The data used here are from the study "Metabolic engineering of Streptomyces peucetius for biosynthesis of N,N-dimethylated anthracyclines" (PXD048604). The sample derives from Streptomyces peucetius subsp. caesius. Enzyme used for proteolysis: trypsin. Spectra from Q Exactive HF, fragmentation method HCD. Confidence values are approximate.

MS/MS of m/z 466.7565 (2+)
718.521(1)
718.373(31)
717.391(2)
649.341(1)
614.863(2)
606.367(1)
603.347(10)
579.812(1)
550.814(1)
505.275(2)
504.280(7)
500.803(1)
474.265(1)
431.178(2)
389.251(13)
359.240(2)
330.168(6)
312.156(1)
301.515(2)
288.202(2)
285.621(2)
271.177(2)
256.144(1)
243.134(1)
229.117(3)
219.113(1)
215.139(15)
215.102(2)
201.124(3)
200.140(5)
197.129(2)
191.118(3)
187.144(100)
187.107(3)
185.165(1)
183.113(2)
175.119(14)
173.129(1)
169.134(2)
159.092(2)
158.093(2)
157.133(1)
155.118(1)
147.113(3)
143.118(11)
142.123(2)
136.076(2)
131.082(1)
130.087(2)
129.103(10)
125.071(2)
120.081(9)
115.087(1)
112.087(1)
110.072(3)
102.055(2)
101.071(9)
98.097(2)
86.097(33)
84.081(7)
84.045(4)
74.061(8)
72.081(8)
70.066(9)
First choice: TLDVDTIR
ID confidence: confident
PTMs: none
Molecular formula: C39H69N11O15
Calculated mass: 931.4975 Da
Precursor mass error: +1.1 ppm
Cleavages seen: 6 of 7
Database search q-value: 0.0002
Organism: Streptomyces peucetius
Residues the ladder does not order: T1-L2
Assignments:
718.521(1) (?)
718.373(31) (y6+)
717.391(2) (?)
649.341(1) (?)
614.863(2) (?)
606.367(1) (?)
603.347(10) (y5+)
579.812(1) (?)
550.814(1) (?)
505.275(2) (?)
504.280(7) (y4+)
500.803(1) (?)
474.265(1) (?)
431.178(2) (int. DVDT)
389.251(13) (y3+)
359.240(2) (?)
330.168(6) (b3+)
312.156(1) (b3-H2O+)
301.515(2) (?)
288.202(2) (y2+)
285.621(2) (?)
271.177(2) (y2-NH3+)
256.144(1) (?)
243.134(1) (?)
229.117(3) (int. LD)
219.113(1) (?)
215.139(15) (b2+)
215.102(2) (int. DV)
201.124(3) (int. LD-CO)
200.140(5) (?)
197.129(2) (b2-H2O+)
191.118(3) (?)
187.144(100) (a2+)
187.107(3) (int. DV-CO)
185.165(1) (?)
183.113(2) (?)
175.119(14) (y1+)
173.129(1) (?)
169.134(2) (?)
159.092(2) (?)
158.093(2) (y1-NH3+)
157.133(1) (?)
155.118(1) (?)
147.113(3) (?)
143.118(11) (?)
142.123(2) (?)
136.076(2) (?)
131.082(1) (?)
130.087(2) (?)
129.103(10) (?)
125.071(2) (?)
120.081(9) (?)
115.087(1) (?)
112.087(1) (imm R-NH3)
110.072(3) (?)
102.055(2) (?)
101.071(9) (?)
98.097(2) (?)
86.097(33) (imm L/I)
84.081(7) (?)
84.045(4) (?)
74.061(8) (a1+)
72.081(8) (imm V)
70.066(9) (?)